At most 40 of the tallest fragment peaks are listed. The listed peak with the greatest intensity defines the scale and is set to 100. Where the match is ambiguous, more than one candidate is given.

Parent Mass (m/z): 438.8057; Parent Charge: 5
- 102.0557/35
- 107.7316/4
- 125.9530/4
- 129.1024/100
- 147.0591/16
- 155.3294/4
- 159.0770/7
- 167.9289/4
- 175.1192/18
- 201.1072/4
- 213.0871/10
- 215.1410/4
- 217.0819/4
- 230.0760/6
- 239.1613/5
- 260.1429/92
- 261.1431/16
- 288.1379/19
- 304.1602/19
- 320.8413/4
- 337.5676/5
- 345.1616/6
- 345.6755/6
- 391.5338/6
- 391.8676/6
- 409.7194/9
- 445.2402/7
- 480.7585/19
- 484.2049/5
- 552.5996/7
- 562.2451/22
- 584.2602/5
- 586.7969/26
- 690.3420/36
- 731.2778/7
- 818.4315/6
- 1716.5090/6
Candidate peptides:
1. [+43.0058]-MLGGDEEKDPDAAKKEEER [99%]
Formula: C88H144N26O37S | Calculated mass: 2188.9906 Da | Share of listed intensity explained: 66% | Backbone bonds with an ion: 10 of 18 | Species: Homo sapiens | Residues whose order the peaks leave open: M1-L2, G4-D9, P10-D11
Fragment assignments: 102.0557 is immonium E | 147.0591 is a1 | 175.1192 is y1 | 213.0871 is internal DP | 230.0760 is internal GGD | 260.1429 is a2 | 288.1379 is b2 | 304.1602 is y2 | 320.8413 is y8 3+ | 345.1616 is b3 | 345.6755 is y5 2+ | 391.5338 is y10 3+ | 391.8676 is y10 3+ isotope | 409.7194 is y6 2+ | 445.2402 is y7 2+ | 480.7585 is y8 2+ | 562.2451 is y4 | 586.7969 is y10 2+ | 690.3420 is y5 | 818.4315 is y6

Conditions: Derived from Homo sapiens. Experimental condition: run type: fraction series; material: post-mortem brain tissue; clinical group: dementia; fraction: ERLIC fraction 13. Proteins were cut into peptides with trypsin. Ions fragmented via HCD.